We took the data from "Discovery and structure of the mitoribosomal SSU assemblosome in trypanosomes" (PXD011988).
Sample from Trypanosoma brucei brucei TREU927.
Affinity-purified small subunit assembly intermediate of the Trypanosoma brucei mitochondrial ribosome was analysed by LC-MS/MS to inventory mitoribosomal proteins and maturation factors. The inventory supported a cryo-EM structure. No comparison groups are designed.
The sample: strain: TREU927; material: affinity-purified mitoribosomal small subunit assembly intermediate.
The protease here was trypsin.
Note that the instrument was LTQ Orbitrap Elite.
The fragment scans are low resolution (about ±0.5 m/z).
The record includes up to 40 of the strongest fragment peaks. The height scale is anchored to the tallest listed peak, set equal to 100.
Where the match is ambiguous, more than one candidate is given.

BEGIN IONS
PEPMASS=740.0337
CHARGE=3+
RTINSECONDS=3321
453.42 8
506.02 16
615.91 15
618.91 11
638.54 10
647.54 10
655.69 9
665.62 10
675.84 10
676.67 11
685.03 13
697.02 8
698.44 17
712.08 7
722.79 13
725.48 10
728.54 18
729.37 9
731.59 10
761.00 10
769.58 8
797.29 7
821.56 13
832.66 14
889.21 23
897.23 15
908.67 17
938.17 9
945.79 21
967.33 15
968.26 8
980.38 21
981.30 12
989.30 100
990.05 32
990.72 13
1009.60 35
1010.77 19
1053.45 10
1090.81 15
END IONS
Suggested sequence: IQSIIAENTVENVALSHWR with a calcium ion in place of two protons (+37.947 Da) (unlocalised) (possible, 40%); else something else (possible, 60%)
Neutral mass: 2217.079 Da
Identified fragments:
618.91,b11(2+)
675.84,b12(2+)
698.44,y5
725.48,b13(2+)
761.00,b14(2+)
769.58,y6
797.29,y13(2+)
832.66,y14(2+)
889.21,y15(2+)
945.79,y16(2+)
989.30,y17(2+)
1053.45,y18(2+)